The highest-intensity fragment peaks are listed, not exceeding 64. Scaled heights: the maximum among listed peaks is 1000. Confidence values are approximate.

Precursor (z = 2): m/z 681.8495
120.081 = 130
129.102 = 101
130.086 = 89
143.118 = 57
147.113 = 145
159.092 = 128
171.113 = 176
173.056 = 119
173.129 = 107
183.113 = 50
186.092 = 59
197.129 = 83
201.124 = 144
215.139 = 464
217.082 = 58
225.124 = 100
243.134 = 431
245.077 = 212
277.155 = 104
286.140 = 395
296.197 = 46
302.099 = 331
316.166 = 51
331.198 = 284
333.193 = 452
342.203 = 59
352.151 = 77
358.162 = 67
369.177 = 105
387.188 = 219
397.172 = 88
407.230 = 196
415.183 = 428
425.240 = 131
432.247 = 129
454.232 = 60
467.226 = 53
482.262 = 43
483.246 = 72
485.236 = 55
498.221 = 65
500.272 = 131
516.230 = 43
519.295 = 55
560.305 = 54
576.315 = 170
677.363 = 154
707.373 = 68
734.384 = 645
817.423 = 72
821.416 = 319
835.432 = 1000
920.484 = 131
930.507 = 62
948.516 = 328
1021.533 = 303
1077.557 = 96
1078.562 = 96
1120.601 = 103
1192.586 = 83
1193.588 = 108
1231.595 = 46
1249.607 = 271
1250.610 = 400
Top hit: IGDELTGTGSVWK
ID confidence: very high
Could also be: none found
Mods: none
Molecular formula: C60H95N15O21
Monoisotopic mass: 1361.6827 Da
Matched intensity: 71%
Bond coverage: 11 of 12
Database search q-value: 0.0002
Measured neutral mass: 1361.684 Da
Cleavage: one end was not made by the enzyme
Residues the ladder does not order: S10-V11
Explained peaks:
120.081 = 130 n/a
129.102 = 101 y1-H2O
130.086 = 89 y1-NH3
143.118 = 57 a2
147.113 = 145 y1
159.092 = 128 W immonium
171.113 = 176 b2
173.056 = 119 int. GD
173.129 = 107 n/a
183.113 = 50 n/a
186.092 = 59 n/a
197.129 = 83 int. LT-H2O
201.124 = 144 n/a
215.139 = 464 int. LT
217.082 = 58 int. DE-CO
225.124 = 100 int. EL-H2O
243.134 = 431 int. EL
245.077 = 212 int. DE
277.155 = 104 n/a
286.140 = 395 b3
296.197 = 46 n/a
302.099 = 331 int. GDE
316.166 = 51 y2-NH3
331.198 = 284 n/a
333.193 = 452 y2
342.203 = 59 n/a
352.151 = 77 n/a
358.162 = 67 int. DEL
369.177 = 105 n/a
387.188 = 219 a4
397.172 = 88 b4-H2O
407.230 = 196 n/a
415.183 = 428 b4
425.240 = 131 n/a
432.247 = 129 n/a
454.232 = 60 n/a
467.226 = 53 n/a
482.262 = 43 n/a
483.246 = 72 n/a
485.236 = 55 n/a
498.221 = 65 n/a
500.272 = 131 n/a
516.230 = 43 n/a
519.295 = 55 y4
560.305 = 54 n/a
576.315 = 170 y5
677.363 = 154 y6
707.373 = 68 n/a
734.384 = 645 y7
817.423 = 72 y8-H2O
821.416 = 319 n/a
835.432 = 1000 y8
920.484 = 131 n/a
930.507 = 62 y9-H2O
948.516 = 328 y9
1021.533 = 303 n/a
1077.557 = 96 y10
1078.562 = 96 y10+i
1120.601 = 103 n/a
1192.586 = 83 y11
1193.588 = 108 y11+i
1231.595 = 46 y12-H2O
1249.607 = 271 y12
1250.610 = 400 y12+i

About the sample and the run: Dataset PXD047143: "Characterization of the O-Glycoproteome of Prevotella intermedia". The sample comes from Prevotella intermedia ATCC 25611 = DSM 20706. Digestion enzyme: trypsin. Mass spectrometer used: Orbitrap Fusion Lumos.